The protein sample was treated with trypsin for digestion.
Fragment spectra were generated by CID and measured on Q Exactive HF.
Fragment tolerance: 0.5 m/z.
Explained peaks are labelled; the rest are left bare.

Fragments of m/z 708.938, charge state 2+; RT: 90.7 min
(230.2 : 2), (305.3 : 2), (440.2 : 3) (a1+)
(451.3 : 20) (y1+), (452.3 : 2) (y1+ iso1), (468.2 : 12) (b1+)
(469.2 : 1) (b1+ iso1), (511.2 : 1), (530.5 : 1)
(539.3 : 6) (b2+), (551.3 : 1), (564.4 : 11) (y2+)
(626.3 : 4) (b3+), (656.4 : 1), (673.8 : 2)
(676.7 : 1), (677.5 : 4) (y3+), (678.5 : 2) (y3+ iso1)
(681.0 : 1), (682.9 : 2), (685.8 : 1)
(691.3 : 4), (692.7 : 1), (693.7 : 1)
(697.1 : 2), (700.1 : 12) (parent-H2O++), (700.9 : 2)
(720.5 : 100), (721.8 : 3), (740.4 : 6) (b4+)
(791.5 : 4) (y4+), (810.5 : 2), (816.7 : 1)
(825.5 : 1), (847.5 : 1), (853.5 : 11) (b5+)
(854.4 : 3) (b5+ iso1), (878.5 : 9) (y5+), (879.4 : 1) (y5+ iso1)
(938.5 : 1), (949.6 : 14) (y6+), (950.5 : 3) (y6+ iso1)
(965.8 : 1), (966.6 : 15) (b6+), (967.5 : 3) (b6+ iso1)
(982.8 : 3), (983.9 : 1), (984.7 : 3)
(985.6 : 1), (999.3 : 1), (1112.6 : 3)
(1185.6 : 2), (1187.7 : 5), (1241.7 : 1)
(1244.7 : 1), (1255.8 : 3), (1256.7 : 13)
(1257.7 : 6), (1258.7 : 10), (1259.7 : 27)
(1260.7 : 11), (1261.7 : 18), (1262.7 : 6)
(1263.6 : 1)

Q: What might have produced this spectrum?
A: (tmtpro)-YASNLLK(tmtpro) 0.99

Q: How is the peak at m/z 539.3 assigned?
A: The peak at m/z 539.3 is b2+: the first 2 residues (YA), charge 1+.